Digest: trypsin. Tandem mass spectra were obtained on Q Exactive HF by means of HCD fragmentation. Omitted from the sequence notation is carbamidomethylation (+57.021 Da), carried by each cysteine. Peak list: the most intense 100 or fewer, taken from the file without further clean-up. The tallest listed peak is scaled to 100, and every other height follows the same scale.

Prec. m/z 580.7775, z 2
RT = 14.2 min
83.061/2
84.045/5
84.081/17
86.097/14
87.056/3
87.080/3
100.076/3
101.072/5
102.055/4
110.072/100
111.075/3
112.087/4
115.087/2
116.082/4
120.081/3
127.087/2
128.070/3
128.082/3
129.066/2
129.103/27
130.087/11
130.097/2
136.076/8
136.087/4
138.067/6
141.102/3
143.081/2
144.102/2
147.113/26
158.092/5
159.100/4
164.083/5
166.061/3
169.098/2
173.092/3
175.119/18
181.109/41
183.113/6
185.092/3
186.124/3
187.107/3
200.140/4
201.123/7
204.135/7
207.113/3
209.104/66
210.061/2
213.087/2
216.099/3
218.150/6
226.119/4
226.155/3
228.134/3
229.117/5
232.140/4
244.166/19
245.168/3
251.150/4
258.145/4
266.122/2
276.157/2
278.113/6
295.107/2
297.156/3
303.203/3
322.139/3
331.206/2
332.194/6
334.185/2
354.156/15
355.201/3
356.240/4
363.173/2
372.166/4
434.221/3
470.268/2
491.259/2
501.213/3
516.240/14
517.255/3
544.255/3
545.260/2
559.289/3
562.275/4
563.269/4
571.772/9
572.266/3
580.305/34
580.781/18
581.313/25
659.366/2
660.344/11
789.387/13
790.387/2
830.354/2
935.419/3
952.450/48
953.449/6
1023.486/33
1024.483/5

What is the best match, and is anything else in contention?
HAYETNNVGR (confidence 0.99)

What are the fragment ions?
110.072	H immonium
209.104	b2
952.450	y8
181.109	a2
1023.486	y9
175.119	y1
580.781	parent++
354.156	b3-H2O
789.387	y7
660.344	y6
571.772	parent-H2O++
136.076	Y immonium
953.449	y8 iso1
1024.483	y9 iso1
158.092	y1-NH3
84.045	E-H2O immonium
112.087	R-NH3 immonium
232.140	y2
372.166	b3
102.055	E immonium
559.289	y5
87.056	N immonium
572.266	parent-NH3++
501.213	b4
216.099	int(TN)
935.419	y8-NH3
111.075	H immonium iso1
830.354	b7
331.206	y3
790.387	y7 iso1

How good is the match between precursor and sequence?
Against the calculated m/z of 580.7758, the error is +2.9 ppm.

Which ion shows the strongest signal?
m/z 110.072 = H immonium; the immonium ion of histidine.

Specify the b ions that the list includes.
b2, b3, b4 and b7.

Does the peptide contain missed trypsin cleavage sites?
Missed cleavages: none.